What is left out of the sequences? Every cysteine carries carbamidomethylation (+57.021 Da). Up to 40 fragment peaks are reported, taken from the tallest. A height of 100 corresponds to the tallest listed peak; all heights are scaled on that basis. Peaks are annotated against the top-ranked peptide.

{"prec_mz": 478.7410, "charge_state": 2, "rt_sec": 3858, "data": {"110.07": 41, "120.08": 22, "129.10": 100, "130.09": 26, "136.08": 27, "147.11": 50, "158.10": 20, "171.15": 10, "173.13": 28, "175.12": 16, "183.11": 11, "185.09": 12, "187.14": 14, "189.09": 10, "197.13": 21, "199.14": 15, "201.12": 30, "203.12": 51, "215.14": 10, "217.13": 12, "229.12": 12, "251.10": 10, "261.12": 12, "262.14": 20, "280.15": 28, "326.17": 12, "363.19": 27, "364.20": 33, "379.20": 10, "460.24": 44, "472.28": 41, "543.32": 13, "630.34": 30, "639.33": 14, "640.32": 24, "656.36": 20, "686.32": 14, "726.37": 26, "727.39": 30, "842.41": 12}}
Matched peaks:
147.11 → y1 +K
262.14 → y2 +D
363.19 → y3 +T
639.33 → y5 +YI
726.37 → y6 +S
129.10 → y1-H2O
130.09 → y1-NH3
203.12 → a2
136.08 → Y immonium
Interpretation: MVSYITDK
Reliability: firm
Elemental formula: C42H69N9O14S; Intensity explained: 36%; Bonds covered: 5 of 7; Neutral mass: 955.467 Da; Residues whose order the peaks leave open: M1-V2, Y4-I5
Further peaks fit a co-eluting peptide: IDPSAPLDK (2+, m/z 478.26): b2 229.12, b3 326.17, y4 472.28, y6 630.34, y7 727.39

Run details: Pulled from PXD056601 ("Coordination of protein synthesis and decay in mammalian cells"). The sample derives from Mus musculus. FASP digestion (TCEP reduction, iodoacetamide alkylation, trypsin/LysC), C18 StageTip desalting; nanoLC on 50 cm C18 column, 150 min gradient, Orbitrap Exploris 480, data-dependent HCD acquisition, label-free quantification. The proteins had been digested by trypsin. Spectra from Orbitrap Exploris 480, fragmentation method HCD.